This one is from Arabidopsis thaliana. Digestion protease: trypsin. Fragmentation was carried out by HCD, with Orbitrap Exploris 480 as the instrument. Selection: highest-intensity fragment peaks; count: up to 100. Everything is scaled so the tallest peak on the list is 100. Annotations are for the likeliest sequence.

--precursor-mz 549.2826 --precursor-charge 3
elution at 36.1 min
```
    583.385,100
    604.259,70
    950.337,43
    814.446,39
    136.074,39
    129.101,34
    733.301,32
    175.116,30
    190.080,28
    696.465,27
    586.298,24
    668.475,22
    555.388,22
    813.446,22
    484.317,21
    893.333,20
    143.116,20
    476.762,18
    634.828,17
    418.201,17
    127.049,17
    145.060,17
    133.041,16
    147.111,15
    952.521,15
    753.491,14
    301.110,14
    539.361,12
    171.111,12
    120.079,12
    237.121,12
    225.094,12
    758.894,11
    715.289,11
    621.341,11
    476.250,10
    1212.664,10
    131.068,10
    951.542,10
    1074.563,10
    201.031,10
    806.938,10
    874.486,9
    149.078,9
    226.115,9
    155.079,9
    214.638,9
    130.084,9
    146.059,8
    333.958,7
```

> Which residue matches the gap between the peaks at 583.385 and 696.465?
The peaks are 113.080 apart, matching leucine or isoleucine (L/I) with residue mass 113.084.

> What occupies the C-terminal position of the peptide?
Arginine, symbol R.

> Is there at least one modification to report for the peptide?
Yes, modified as follows: carbamidomethylation on C8.

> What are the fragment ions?
175.116 = y1 +R | 418.201 = y3 +NE | 604.259 = y5 +GE | 733.301 = y6 +E | 893.333 = y7 +C(cam) | 484.317 = b4 | 583.385 = b5 +V | 696.465 = b6 +I | 753.491 = b7 +G | 715.289 = y6-H2O | 555.388 = a5 | 668.475 = a6 | 301.110 = int. GEN | 133.041 = imm. C(cam)

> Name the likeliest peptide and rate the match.
RIITVIGC(cam)EGENER - near certain